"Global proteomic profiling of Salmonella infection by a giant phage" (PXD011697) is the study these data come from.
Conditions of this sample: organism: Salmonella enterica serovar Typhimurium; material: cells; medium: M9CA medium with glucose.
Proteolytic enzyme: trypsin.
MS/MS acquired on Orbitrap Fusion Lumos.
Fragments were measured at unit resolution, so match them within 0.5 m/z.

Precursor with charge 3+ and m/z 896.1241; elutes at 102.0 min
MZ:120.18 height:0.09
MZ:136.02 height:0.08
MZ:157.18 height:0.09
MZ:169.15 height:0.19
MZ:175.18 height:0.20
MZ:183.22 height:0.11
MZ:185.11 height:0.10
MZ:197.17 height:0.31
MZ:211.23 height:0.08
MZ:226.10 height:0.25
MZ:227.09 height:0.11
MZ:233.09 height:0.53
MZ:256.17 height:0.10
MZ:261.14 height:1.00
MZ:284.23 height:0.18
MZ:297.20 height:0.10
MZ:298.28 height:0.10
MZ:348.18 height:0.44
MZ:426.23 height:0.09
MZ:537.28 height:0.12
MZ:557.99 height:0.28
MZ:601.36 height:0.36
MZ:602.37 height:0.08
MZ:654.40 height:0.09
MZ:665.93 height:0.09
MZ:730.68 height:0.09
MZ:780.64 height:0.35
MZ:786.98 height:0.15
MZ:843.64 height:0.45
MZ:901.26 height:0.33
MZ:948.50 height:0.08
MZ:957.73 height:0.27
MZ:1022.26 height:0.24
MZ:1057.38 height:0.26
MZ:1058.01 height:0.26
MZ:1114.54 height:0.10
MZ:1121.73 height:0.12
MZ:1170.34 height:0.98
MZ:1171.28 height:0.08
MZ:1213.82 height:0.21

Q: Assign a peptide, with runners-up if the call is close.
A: M(ox)LSPQAELDLLETDERLDALLER
Estimated probability: 99%

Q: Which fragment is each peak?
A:
261.14,b2+
1170.34,y20++
233.09,a2+
843.64,y14++
348.18,b3+
601.36,y5+
780.64,y20+++
901.26,y15++
557.99,y9++ or b10++
957.73,y16++
1058.01,y18++
1022.26,y17++
1213.82,y21++
175.18,y1+
786.98,y13++ or b14++
1121.73,y19++
1114.54,y9+ or b10+
157.18,y1-H2O+
120.18,a1+
665.93,y11++
730.68,y12++
948.50,y16-H2O++
602.37,y5+ isotope

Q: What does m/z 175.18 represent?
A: The annotation at m/z 175.18 is y1+, which stands for the last residue (R), charge 1+.